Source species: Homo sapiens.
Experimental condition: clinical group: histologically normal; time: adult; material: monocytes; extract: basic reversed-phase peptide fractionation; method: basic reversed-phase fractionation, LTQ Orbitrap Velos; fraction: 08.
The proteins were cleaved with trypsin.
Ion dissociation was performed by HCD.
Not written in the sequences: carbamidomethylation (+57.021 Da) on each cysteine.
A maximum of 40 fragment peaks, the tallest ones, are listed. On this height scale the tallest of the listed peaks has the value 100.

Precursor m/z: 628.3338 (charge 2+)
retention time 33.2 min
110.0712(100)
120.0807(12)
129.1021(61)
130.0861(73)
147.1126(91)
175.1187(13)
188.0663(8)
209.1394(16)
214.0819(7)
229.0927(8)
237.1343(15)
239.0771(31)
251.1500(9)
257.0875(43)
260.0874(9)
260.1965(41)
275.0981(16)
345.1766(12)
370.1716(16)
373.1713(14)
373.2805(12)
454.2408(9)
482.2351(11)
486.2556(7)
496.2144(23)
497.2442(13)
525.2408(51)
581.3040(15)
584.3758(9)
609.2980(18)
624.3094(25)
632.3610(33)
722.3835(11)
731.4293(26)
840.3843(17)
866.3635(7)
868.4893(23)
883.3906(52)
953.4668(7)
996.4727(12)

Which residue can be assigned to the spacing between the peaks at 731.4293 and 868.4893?
The residue matching the gap of 137.0600 is histidine (H), residue mass 137.0589.

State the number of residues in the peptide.
12 residues.

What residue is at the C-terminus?
It is lysine (K).

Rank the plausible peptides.
[+43.0058]-GSSLHVGSDLLK (high)

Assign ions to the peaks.
110.0712: Imm-H, 129.1021: y1-H2O, 130.0861: y1-NH3, 147.1126: y1, 188.0663: b2, 209.1394: int. HV-CO, 237.1343: int. HV, 251.1500: int. LH, 257.0875: b3-H2O, 260.0874: int. GSD, 260.1965: y2, 275.0981: b3, 370.1716: b4-H2O, 373.1713: int. GSDL, 373.2805: y3, 497.2442: a5, 525.2408: b5, 624.3094: b6, 632.3610: y6, 731.4293: y7, 868.4893: y8, 883.3906: b9, 996.4727: b10